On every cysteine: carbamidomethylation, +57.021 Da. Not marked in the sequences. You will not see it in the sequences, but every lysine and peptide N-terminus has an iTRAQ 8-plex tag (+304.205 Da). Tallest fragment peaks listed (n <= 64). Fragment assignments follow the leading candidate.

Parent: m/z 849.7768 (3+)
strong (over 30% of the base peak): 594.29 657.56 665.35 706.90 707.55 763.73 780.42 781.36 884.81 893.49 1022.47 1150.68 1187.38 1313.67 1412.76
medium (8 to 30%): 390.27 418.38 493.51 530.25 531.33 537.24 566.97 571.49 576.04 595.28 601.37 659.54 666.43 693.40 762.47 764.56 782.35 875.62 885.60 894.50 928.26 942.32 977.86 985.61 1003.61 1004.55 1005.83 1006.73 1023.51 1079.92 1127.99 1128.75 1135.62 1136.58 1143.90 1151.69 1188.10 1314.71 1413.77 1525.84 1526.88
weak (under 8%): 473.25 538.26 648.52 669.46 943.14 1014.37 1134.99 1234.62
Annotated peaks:
ion	m/z
y3 +QSR	390.27
y4 +M(+15.99)	537.24
y5 +G	594.29
y6 +A	665.35
y7 +D	780.42
y8 +L	893.49
y9 +E	1022.47
y10 +I	1135.62
y11 +V	1234.62
b1 +L	418.38
b3 +LQ	659.54
b6 +QDT	1003.61
b7 +F	1150.68
b7²⁺	576.04
b8 +Y	1313.67
b8²⁺	657.56
b9 +V	1412.76
b9²⁺	706.90
b10 +I	1525.84
b10²⁺	763.73
b12²⁺ +EL	884.81
b13²⁺ +D	942.32
b14²⁺ +A	977.86
b16²⁺ +GM(+15.99)	1079.92
b17²⁺ +Q	1143.90
b18²⁺ +S	1187.38
b6-H2O	985.61
b12-H2O²⁺	875.62
y4 isotope	538.26
y5 isotope	595.28
y6 isotope	666.43
y7 isotope	781.36
y8 isotope	894.50
y9 isotope	1023.51
y10 isotope	1136.58
b7 isotope	1151.69
b8 isotope	1314.71
b9 isotope	1413.77
b10 isotope	1526.88
Ranking:
1. LLQQDTFYVIELDAGM(+15.99)QSR (prob. 99%)
Molecular formula: C105[13C]7H179N28[15N]O36S
Calculated monoisotopic mass: 2546.2993 Da
Matched intensity: 77%
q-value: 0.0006
Measured neutral mass: 2546.309 Da

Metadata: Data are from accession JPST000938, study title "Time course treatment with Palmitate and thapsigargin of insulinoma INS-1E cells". The biological source of the sample is Rattus rattus. Recorded for this sample: material: INS-1E insulinoma cells; strain: INS-1E. Protease used: trypsin. These are CID spectra acquired on LTQ Orbitrap Velos. The fragment scans are low resolution (about ±0.5 m/z).